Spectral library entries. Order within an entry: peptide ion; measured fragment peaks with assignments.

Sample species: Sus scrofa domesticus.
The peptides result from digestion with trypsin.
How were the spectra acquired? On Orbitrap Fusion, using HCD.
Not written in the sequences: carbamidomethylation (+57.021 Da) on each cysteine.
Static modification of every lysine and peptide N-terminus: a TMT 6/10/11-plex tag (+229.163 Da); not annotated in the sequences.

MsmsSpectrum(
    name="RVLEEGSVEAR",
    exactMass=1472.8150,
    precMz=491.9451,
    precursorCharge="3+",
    peak_list=[(1011.096,44),(1000.557,70,"b7"),(747.365,103,"y7"),(710.443,48,"b4-NH3"),(622.304,140),(618.321,126,"y6"),(615.340,73),(581.397,130,"b3-NH3"),(579.314,52),(561.355,69),(552.639,46),(552.346,56),(550.319,46,"b8^2"),(544.331,46),(507.277,57),(500.785,164,"b7^2"),(498.753,57),(486.788,72),(486.279,65),(484.758,82),(479.280,71),(468.312,122,"b2-NH3"),(465.275,50),(460.783,58),(457.271,57,"b6^2"),(429.259,44),(414.762,73),(409.727,73),(376.275,267),(375.199,79,"y3"),(369.244,59),(367.231,46),(365.238,128),(350.239,125),(344.213,189),(330.235,45),(316.218,64),(308.210,51),(289.208,48),(276.658,52),(273.213,50),(248.181,999),(248.166,53),(246.156,267,"y2"),(231.631,57),(230.170,893,"whole tag"),(229.130,66,"y2-NH3"),(229.118,48),(199.651,67),(193.639,65,"b1^2"),(188.159,68),(183.149,63),(176.159,52),(175.119,347,"y1"),(173.500,148),(173.491,699),(173.150,51),(167.093,152),(159.133,51),(158.092,153,"y1-NH3"),(136.076,224),(120.081,98),(110.071,542),(102.055,166,"imm(E)")]
)
Assignment confidence: 99%